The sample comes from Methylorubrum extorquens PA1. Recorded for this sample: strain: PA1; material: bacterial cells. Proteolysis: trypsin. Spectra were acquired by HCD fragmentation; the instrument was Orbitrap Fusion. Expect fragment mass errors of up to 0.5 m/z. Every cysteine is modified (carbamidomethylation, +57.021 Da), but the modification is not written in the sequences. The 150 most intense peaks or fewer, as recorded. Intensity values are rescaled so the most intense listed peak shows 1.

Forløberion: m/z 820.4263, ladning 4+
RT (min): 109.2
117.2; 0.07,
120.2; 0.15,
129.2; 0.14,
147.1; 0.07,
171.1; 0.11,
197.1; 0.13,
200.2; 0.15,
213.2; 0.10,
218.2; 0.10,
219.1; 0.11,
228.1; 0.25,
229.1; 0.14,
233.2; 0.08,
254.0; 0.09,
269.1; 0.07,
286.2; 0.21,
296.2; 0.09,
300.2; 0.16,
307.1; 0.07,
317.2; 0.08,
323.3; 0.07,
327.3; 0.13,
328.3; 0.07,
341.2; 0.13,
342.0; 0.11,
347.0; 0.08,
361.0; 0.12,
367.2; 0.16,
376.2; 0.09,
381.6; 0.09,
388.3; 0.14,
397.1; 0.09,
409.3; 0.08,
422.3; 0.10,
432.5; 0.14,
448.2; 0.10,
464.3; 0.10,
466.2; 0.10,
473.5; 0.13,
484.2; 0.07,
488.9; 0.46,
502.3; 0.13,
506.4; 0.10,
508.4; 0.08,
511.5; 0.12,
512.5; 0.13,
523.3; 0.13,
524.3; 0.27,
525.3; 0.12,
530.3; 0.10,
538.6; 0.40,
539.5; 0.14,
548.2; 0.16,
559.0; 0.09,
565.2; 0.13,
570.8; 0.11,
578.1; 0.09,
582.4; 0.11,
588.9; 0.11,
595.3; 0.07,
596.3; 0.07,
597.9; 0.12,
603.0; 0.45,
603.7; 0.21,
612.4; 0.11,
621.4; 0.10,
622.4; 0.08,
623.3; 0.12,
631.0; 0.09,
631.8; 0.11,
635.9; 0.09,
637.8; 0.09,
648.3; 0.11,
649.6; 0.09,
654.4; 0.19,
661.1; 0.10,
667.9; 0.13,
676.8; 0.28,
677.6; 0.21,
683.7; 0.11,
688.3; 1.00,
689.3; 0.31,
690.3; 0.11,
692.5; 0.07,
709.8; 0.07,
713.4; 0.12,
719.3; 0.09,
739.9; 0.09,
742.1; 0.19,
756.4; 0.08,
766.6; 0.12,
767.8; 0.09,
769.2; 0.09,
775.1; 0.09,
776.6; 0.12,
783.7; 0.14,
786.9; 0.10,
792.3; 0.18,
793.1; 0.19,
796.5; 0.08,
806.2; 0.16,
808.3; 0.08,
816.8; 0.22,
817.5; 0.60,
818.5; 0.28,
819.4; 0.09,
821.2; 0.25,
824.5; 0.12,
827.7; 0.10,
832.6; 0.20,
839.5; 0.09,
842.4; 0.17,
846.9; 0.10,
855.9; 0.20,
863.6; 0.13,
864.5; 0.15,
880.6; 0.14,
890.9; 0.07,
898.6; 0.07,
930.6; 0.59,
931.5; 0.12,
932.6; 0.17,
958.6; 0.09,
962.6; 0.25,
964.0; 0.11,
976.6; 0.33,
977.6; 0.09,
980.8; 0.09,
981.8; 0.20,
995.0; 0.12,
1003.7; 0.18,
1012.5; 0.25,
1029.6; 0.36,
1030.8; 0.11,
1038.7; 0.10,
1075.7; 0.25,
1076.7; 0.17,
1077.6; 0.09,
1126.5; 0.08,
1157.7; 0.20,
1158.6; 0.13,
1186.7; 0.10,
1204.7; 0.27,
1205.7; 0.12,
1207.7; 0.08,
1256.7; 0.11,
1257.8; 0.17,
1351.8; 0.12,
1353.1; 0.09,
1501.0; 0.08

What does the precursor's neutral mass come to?
(m/z − 1.00728) × 4 = 3277.676 Da.

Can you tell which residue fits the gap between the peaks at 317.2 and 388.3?
The observed gap, 71.1, agrees with the residue mass of alanine (A), 71.0.

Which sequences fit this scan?
ERPFFGELVEFMTSGPVVVQVLEGENAVAK - 99%

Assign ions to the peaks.
688.3 y7; 817.5 y8; 930.6 y9; 488.9 b8(2+); 603.0 b10(2+); 538.6 b9(2+); 1029.6 y10; 976.6 b8; 689.3 y7 13C; 818.5 y8 13C; 1204.7 b10; 1075.7 b9; 962.6 b17(2+); 286.2 b2; 1157.7 y11; 742.1 b12(2+); 1076.7 b9 13C; 120.2 imm(F); 864.5 b15(2+); 200.2 y2-18; 388.3 y4; 129.2 y1-18; 432.5 b7(2+); 863.6 b7; 1158.6 y11 13C; 776.6 y15(2+); 931.5 y9 13C; 1205.7 b10 13C; 1351.8 b11; 1030.8 y10 13C; 530.3 b4; 218.2 y2; 1186.7 b10-18; 977.6 b8 13C; 958.6 b8-18; 317.2 y3; 409.3 y8(2+); 147.1 y1

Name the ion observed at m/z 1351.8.
Peak m/z 1351.8 -> b11: the first 11 residues (ERPFFGELVEF), charge 1+.

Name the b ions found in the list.
b2, b4, b7, b8, b9, b10, b11, b12, b15 and b17.

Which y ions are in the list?
y1, y2, y3, y4, y7, y8, y9, y10, y11 and y15.